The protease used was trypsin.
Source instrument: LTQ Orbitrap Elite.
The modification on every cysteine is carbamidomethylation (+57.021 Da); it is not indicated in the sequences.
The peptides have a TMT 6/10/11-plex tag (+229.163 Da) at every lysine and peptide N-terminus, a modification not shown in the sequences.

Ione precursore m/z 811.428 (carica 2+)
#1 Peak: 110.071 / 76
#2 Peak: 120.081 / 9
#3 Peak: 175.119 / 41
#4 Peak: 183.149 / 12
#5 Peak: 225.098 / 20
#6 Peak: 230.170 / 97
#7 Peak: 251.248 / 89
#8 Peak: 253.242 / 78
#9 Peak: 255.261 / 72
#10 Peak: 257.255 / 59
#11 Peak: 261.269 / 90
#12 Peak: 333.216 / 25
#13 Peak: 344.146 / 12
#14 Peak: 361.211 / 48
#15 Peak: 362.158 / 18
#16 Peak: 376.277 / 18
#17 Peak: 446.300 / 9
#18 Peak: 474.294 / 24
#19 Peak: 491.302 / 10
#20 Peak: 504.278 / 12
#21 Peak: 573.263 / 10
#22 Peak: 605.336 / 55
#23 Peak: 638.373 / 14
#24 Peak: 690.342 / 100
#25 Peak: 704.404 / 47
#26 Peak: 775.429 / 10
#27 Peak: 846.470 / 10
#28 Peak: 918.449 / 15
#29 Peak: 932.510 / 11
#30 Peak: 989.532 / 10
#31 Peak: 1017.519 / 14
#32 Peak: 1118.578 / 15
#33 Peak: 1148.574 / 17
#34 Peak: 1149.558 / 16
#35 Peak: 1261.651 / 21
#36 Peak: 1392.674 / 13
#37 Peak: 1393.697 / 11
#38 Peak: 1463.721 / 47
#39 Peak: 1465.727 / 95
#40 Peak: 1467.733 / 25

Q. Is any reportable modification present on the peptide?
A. No, there is none to report.

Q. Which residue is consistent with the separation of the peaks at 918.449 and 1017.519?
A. Here the gap is 99.070, a match for valine (V) with its residue mass of 99.068.

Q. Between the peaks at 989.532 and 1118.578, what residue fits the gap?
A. The residue mass of glutamate (E) is 129.043, which matches the gap of 129.046.

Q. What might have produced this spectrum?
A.
1. MIMVLDGETVER, probability 99%

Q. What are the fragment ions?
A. 690.342: y6, 230.170: cleaved tag, 605.336: b3, 361.211: b1, 704.404: b4, 175.119: y1, 333.216: a1, 474.294: b2, 1261.651: y11, 1118.578: b8, 918.449: y8, 1017.519: y9, 504.278: y4, 932.510: b6, 989.532: b7, 446.300: a2

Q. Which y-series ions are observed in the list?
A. y1, y4, y6, y8, y9 and y11.

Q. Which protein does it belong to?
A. Complex I-49kD (MGAL_10B067506, A0A8B6F6I0), residues 103 to 114.